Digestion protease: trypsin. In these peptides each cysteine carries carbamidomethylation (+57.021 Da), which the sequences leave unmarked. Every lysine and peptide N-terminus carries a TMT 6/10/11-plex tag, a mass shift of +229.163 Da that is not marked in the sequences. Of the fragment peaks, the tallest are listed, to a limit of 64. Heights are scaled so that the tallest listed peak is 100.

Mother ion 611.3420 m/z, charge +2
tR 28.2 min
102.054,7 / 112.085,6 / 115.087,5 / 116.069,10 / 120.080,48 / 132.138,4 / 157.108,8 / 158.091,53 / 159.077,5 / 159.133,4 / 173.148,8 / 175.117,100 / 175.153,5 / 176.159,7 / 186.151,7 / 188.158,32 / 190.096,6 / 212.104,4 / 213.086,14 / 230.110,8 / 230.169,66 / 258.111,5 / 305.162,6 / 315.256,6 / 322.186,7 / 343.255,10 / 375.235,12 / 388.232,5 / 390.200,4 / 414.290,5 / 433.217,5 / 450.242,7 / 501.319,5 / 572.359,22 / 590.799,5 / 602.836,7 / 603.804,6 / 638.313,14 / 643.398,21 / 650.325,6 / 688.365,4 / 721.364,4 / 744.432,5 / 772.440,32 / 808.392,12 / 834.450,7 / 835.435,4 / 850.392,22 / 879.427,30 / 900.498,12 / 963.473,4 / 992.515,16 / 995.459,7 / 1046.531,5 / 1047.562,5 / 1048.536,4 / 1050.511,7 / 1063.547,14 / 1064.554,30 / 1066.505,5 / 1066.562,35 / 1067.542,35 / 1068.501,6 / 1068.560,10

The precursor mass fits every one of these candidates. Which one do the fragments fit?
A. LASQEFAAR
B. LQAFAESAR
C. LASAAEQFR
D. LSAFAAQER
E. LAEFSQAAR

Option C, LASAAEQFR. Matched b and y ions stand at 8 for A, 4 for B, 15 for C, 6 for D and 6 for E.

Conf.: secure, 99%
Ions assigned: 175.12 = y1 | 322.19 = y2 | 450.24 = y3 | 650.33 = y5 | 721.36 = y6 | 808.39 = y7 | 879.43 = y8 | 343.26 = b1 | 414.29 = b2 | 501.32 = b3 | 572.36 = b4 | 643.40 = b5 | 772.44 = b6 | 900.50 = b7 | 1047.56 = b8 | 157.11 = y1-H2O | 158.09 = y1-NH3 | 305.16 = y2-NH3 | 433.22 = y3-NH3 | 315.26 = a1 | 602.84 = precursor-NH3++ | 159.08 = internal AS | 102.05 = immonium E | 112.09 = immonium R-NH3 | 120.08 = immonium F | 230.17 = intact tag